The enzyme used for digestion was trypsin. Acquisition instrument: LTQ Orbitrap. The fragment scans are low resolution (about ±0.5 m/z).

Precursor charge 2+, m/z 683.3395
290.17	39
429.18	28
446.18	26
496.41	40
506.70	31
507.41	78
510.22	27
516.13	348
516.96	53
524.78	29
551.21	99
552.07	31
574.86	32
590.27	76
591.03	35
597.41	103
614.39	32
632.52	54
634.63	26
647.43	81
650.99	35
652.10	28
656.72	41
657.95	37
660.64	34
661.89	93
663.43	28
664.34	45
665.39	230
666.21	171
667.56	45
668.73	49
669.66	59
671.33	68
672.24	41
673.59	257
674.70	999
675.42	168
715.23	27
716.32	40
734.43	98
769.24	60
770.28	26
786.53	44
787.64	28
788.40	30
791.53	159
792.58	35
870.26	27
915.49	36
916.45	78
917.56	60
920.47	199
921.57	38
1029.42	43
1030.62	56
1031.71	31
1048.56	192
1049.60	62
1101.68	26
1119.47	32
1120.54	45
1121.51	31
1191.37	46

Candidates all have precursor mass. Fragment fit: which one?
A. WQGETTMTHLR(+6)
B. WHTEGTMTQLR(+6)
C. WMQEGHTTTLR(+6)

C (WMQEGHTTTLR(+6)).

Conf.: 99%
Peak identities:
| m/z | ion |
|---|---|
| 496.41 | y4 |
| 597.41 | y5 |
| 734.43 | y6 |
| 791.53 | y7 |
| 920.47 | y8 |
| 1048.56 | y9 |
| 524.78 | y9^2 |
| 590.27 | y10^2 |
| 446.18 | b3 |
| 769.24 | b6 |
| 1030.62 | y9-H2O |
| 516.13 | y9-H2O^2 |
| 429.18 | b3-NH3 |
| 290.17 | a2 |
| 674.70 | precursor-H2O^2 |
| 770.28 | b6 M+1 |
| 792.58 | y7 M+1 |
| 921.57 | y8 M+1 |
| 1031.71 | y9-H2O M+1 |
| 1049.60 | y9 M+1 |